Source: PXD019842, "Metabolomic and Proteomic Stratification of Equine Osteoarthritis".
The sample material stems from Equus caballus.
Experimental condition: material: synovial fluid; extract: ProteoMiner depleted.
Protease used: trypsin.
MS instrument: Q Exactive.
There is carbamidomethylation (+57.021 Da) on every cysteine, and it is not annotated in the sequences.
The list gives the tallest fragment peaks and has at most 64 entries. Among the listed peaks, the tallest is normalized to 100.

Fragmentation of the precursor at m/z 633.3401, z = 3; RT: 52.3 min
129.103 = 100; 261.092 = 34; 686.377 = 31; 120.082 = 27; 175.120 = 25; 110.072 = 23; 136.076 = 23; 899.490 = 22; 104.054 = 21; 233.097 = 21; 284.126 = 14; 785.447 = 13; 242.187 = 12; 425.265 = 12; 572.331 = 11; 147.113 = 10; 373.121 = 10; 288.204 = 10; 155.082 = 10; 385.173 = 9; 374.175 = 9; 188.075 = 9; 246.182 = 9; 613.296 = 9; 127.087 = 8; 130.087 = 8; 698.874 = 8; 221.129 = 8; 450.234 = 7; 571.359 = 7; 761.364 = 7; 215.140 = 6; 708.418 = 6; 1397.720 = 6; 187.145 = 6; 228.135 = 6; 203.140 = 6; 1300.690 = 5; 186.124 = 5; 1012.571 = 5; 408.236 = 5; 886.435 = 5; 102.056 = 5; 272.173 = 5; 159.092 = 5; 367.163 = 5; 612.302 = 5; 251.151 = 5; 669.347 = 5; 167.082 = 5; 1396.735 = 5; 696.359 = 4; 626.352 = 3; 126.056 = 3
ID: MELKPGETLNVNFHLR (prob. 99%)
Mods: none
Formula: C84H136N24O24S
Mass error: +5.5 ppm
Matched intensity: 59%
Cleavages seen: 11 of 15
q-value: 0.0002
Protein match: Complement C3 (C3, A0A9L0SDT3)
Taxon: Equus caballus
Order not shown by the fragments: M1-E2, P5-T8
Peak labels: 102.056 is imm. E | 104.054 is imm. M | 110.072 is imm. H | 120.082 is imm. F | 127.087 is int. PG-CO | 155.082 is int. PG | 175.120 is y1 | 187.145 is int. TL-CO | 215.140 is int. TL | 228.135 is int. LN | 233.097 is a2 | 242.187 is int. LK | 251.151 is int. HL | 261.092 is b2 | 284.126 is int. PGE | 288.204 is y2 | 374.175 is b3 | 385.173 is int. PGET | 408.236 is y3-NH3 | 425.265 is y3 | 572.331 is y4 | 612.302 is int. PGETLN | 669.347 is y5-NH3 | 686.377 is y5 | 698.874 is y12++ | 785.447 is y6 | 886.435 is b8 | 899.490 is y7 | 1012.571 is y8 | 1396.735 is y12